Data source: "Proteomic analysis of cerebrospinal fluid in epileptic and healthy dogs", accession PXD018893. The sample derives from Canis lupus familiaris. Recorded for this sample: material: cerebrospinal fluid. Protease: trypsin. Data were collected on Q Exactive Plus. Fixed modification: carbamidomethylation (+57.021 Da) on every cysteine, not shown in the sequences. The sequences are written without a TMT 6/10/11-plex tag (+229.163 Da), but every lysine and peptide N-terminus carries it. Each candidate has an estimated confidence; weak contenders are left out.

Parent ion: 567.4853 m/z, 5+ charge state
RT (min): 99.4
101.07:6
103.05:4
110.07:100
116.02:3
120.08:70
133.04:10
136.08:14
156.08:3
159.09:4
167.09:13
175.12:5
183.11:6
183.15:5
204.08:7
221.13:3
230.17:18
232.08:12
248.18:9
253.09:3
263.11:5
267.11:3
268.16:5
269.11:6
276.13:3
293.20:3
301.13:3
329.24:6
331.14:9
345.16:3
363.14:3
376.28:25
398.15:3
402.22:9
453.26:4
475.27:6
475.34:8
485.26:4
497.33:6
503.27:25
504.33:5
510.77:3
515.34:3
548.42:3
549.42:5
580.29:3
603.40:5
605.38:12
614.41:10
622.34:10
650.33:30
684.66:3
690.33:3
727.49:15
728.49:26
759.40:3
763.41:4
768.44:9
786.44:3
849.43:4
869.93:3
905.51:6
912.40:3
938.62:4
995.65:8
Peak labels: 376.28 y1; 504.33 y2; 605.38 y3; 768.44 y4; 905.51 y5; 453.26 y5²⁺; 402.22 b2; 267.11 int HE; 269.11 int MH; 301.13 int HY; 398.15 int MHE; 101.07 Q immonium; 110.07 H immonium; 120.08 F immonium; 133.04 C(cam) immonium; 136.08 Y immonium; 230.17 intact tag
Peptide: GDVFTCSVMHEALHNHYTQK via the M+1 peak (0.55) or GDVFTCSVMHEALHN(deam)HYTQK (0.15)
The extra dalton could be deamidation or an isotope peak.
Neutral mass: 2832.390 Da (M+1 peak)